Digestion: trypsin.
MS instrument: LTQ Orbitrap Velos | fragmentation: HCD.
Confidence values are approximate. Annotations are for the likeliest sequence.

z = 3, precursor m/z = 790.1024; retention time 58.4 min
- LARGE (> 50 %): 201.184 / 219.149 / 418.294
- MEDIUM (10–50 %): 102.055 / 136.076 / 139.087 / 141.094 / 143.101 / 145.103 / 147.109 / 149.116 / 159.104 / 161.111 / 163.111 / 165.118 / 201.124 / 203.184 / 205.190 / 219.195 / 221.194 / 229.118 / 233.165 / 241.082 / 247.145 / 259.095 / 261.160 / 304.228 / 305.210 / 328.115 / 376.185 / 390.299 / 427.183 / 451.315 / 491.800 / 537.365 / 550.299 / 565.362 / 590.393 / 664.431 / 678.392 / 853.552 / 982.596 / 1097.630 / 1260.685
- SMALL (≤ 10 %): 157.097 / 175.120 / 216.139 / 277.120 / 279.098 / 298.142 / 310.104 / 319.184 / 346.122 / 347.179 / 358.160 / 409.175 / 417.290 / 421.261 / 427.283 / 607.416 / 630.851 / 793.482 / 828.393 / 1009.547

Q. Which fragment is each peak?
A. 451.315 -> y1 +K[iTRAQ8plex], 607.416 -> y2 +R, 853.552 -> y4 +FV, 427.283 -> y4(2+), 982.596 -> y5 +E, 491.800 -> y5(2+), 1097.630 -> y6 +D, 1260.685 -> y7 +Y, 630.851 -> y7(2+), 418.294 -> b1 +[iTRAQ8plex]-I, 565.362 -> b2 +F, 664.431 -> b3 +V, 793.482 -> b4 +E, 1009.547 -> b6 +ES, 590.393 -> y2-NH3, 390.299 -> a1, 537.365 -> a2, 328.115 -> EES-H2O internal, 346.122 -> EES internal, 358.160 -> VEE internal, 376.185 -> FVE internal, 102.055 -> E immonium, 136.076 -> Y immonium, 305.210 -> cleaved tag

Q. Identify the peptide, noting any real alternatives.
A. [iTRAQ8plex]-IFVEESVYDEFVRK[iTRAQ8plex]
Confidence: very strong, 99%

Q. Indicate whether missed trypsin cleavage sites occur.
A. 1, located after R13.